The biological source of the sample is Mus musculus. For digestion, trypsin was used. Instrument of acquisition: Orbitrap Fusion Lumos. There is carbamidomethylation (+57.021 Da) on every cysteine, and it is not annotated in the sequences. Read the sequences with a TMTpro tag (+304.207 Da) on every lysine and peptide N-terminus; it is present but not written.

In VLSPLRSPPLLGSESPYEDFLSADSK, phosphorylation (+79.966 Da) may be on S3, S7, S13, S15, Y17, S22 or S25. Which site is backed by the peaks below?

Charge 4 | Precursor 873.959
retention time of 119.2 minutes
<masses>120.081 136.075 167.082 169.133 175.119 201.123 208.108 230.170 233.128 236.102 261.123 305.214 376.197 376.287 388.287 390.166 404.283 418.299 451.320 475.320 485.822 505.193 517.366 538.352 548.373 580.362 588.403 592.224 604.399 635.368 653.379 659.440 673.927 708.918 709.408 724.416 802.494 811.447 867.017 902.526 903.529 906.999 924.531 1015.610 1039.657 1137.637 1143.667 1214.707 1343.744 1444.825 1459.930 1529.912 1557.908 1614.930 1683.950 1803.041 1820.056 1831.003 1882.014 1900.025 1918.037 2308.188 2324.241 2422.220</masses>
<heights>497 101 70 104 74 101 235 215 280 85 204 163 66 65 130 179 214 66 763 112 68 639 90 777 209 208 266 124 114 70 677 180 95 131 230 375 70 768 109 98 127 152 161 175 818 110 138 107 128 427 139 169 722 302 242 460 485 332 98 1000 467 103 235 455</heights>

The location is S7: VLSPLRS(ph)PPLLGSESPYEDFLSADSK. The ions b6++ at 485.822 and b3 at 604.399 fit S7 and not S3. Ion(s) b10 at 1444.825, b11 at 1557.908 and b12 at 1614.930: match for S7, no match for S13. The assignment to S7 agrees with b10 at 1444.825, b11 at 1557.908 and b14 at 1831.003, while the assignment to S15 does not.

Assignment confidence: highly likely, 90%
Lower-ranked matches: VLS(ph)PLRSPPLLGSESPYEDFLSADSK (less likely, 10%)
Annotation, taking the likeliest candidate: 120.081 immonium F | 136.075 immonium Y | 201.123 internal LS | 233.128 internal PY-CO | 261.123 internal PY | 305.214 intact tag | 376.287 a1 | 390.166 internal PYE | 404.283 b1 | 451.320 y1 | 485.822 b6++ | 505.193 internal PYED | 517.366 b2 | 538.352 y2 | 604.399 b3 | 635.368 y3-H2O | 653.379 y3 | 673.927 b10-H3PO4++ | 724.416 y4 | 802.494 b13-H3PO4++ | 811.447 y5 | 867.017 b14-H3PO4++ | 906.999 b14-H2O++ | 924.531 y6 | 1039.657 b7-H3PO4 | 1137.637 b7 | 1444.825 b10 | 1459.930 b11-H3PO4 | 1529.912 a11 | 1557.908 b11 | 1614.930 b12 | 1683.950 b13-H2O | 1820.056 b15-H3PO4 | 1831.003 b14 | 1900.025 b15-H2O | 1918.037 b15 | 2324.241 b19-H3PO4 | 2422.220 b19